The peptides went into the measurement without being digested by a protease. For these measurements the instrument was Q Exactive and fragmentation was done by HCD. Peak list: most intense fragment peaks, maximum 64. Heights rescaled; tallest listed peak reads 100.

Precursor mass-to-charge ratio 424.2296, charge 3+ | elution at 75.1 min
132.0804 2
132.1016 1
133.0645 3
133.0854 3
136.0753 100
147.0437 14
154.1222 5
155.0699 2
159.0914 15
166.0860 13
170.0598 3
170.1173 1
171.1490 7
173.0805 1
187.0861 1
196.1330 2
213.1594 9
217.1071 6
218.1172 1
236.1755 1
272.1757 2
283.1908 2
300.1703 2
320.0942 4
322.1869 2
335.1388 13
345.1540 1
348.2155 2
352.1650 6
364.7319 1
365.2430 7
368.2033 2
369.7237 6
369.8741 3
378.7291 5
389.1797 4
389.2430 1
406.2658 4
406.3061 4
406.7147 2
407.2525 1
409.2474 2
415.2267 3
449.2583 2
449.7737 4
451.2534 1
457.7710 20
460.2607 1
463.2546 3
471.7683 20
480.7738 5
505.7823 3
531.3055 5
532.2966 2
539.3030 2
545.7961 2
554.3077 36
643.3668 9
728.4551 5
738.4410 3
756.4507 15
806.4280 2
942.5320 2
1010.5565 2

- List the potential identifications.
  YPNRFKLWF
P(correct): 99%

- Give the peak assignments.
  y1 +F (166.0860) | y2 +W (352.1650) | y7 (1010.5565) | y7(2+) (505.7823) | y8(2+) +P (554.3077) | y8(3+) (369.8741) | b6 (806.4280) | b7(2+) +L (460.2607) | y8-NH3(2+) (545.7961) | b7-H2O(2+) (451.2534) | int(LW-CO) (272.1757) | int(LW) (300.1703) | int(PNR) (368.2033) | int(PNRFK) (643.3668) | int(PNRFKL) (756.4507) | immonium Y (136.0753) | immonium W (159.0914)